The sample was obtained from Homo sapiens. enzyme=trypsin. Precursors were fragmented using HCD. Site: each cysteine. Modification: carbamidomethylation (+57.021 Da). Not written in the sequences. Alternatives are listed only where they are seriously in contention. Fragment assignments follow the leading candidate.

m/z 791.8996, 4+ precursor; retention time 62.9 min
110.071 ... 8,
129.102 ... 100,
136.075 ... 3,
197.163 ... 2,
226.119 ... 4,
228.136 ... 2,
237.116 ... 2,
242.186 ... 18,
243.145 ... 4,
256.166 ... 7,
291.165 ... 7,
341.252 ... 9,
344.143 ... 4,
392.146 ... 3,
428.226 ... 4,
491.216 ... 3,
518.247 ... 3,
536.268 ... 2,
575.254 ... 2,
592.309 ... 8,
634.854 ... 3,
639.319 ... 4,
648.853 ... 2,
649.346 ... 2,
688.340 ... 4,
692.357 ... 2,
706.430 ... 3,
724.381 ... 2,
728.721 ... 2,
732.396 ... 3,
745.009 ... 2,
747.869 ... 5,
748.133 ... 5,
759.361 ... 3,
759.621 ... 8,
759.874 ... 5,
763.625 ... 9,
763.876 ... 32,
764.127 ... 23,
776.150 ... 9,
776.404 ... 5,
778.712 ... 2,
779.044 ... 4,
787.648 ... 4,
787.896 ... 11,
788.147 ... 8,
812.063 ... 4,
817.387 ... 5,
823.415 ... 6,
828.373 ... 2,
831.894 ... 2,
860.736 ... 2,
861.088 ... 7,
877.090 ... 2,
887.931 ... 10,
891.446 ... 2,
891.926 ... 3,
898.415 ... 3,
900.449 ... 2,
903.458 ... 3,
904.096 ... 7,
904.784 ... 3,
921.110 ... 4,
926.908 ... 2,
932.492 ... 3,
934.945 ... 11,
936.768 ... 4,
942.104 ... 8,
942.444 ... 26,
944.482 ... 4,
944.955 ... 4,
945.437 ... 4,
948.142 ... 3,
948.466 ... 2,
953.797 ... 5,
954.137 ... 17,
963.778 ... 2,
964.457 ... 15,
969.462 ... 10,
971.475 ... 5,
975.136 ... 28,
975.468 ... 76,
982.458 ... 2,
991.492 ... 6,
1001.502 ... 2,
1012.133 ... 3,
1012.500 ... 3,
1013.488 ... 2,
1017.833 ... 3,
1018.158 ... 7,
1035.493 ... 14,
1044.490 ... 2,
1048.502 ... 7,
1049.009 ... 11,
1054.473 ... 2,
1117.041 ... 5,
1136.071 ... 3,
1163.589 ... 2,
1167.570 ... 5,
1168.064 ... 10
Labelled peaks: 291.165 y(3) +SGK, 428.226 y(4) +H, 575.254 y(5) +M[Oxidation], 688.340 y(6) +L, 817.387 y(7) +E, 964.457 y(8) +F, 1035.493 y(9) +A, 518.247 y(9)²⁺, 1163.589 y(10) +K, 639.319 y(11)²⁺ +N, 891.446 y(15)²⁺, 934.945 y(16)²⁺ +S, 991.492 y(17)²⁺ +L, 1048.502 y(18)²⁺ +N, 1117.041 y(19)²⁺ +H, 1167.570 y(20)²⁺ +T, 778.712 y(20)³⁺, 942.104 y(24)³⁺, 975.136 y(25)³⁺ +V, 1017.833 y(26)³⁺ +K, 763.625 y(26)⁴⁺, 242.186 b(2) +IK, 341.252 b(3) +V, 732.396 b(6) +DEF, 932.492 b(8) +VT, 592.309 b(10)²⁺ +HN, 648.853 b(11)²⁺ +L, 692.357 b(12)²⁺ +S, 823.415 b(14)²⁺ +FD, 887.931 b(15)²⁺ +E, 944.482 b(16)²⁺ +I, 1001.502 b(17)²⁺ +N, 129.102 y(1)-H2O, 787.648 parent-NH3⁴⁺, 344.143 internal-VDE, 392.146 internal-DEF, 491.216 internal-VDEF, 110.071 immonium H, 779.044 y(20)³⁺ 13C, 787.896 parent-NH3⁴⁺ 13C, 788.147 parent-NH3⁴⁺ 13C2, 975.468 y(25)³⁺ 13C, 1049.009 y(18)²⁺ 13C, 1168.064 y(20)²⁺ 13C
Candidate: IKVDEFVTHNLSFDEINKAFELM[Oxidation]HSGK [99%]
Chemical formula: C142H218N36O44S
Calculated monoisotopic mass: 3163.5648 Da
Precursor mass error: +1.4 ppm
Matched intensity: 61%
Cleavages seen: 21 of 26
Protein match: Alcohol dehydrogenase class-3 (ADH5, P11766)
Protein positions: 340-366
Protein's organism: Homo sapiens
Order not shown by the fragments: D4-F6, F13-D14, S25-K27